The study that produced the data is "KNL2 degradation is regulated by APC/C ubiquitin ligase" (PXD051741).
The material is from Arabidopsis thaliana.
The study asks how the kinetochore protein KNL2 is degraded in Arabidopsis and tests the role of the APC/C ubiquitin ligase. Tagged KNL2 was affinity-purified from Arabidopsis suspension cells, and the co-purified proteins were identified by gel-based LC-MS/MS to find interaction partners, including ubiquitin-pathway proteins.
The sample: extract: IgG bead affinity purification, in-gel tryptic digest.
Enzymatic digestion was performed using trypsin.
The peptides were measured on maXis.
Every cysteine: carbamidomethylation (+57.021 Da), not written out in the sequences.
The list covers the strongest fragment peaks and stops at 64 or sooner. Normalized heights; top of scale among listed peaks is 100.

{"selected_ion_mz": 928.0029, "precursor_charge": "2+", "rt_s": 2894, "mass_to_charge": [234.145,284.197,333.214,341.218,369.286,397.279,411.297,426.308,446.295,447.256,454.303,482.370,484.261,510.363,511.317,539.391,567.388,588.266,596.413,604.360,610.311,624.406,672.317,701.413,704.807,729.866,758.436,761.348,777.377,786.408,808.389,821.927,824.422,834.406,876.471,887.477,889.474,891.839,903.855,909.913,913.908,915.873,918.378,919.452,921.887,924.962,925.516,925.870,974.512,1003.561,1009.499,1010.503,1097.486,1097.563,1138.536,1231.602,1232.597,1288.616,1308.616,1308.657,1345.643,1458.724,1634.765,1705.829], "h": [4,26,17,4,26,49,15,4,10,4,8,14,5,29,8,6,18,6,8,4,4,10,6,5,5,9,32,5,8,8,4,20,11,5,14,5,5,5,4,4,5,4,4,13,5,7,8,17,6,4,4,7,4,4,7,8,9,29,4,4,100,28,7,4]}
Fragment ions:
- 234.145: y2+ +SK
- 333.214: y3+ +V
- 446.295: y4+ +I
- 604.360: y6+ +GT
- 701.413: y7+ +P
- 758.436: y8+ +G
- 887.477: y9+ +E
- 974.512: y10+ +S
- 1231.602: y12+ +PC
- 1288.616: y13+ +G
- 1345.643: y14+ +G
- 1458.724: y15+ +I
- 729.866: y15++
- 786.408: y16++ +L
- 821.927: y17++ +A
- 284.197: b3+ +IVA
- 397.279: b4+ +L
- 510.363: b5+ +I
- 567.388: b6+ +G
- 624.406: b7+ +G
- 1097.563: b11+
- 1308.657: b14+ +GPG
- 369.286: a4+
- 482.370: a5+
- 539.391: a6+
- 596.413: a7+
- 341.218: internal LIGG
- 1232.597: y12+ iso1
Likeliest peptide: IVALIGGPCSEGPGTIVSK, almost certain
Elemental formula: C81H139N21O26S
Calculated mass: 1853.9921 Da
Precursor mass error: -0.5 ppm
Matched intensity: 68%
Backbone bonds with an ion: 15 of 18
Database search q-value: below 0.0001
Observed mass: 1853.991 Da
Order taken from the database: I1-V2, P8-C9, S18-K19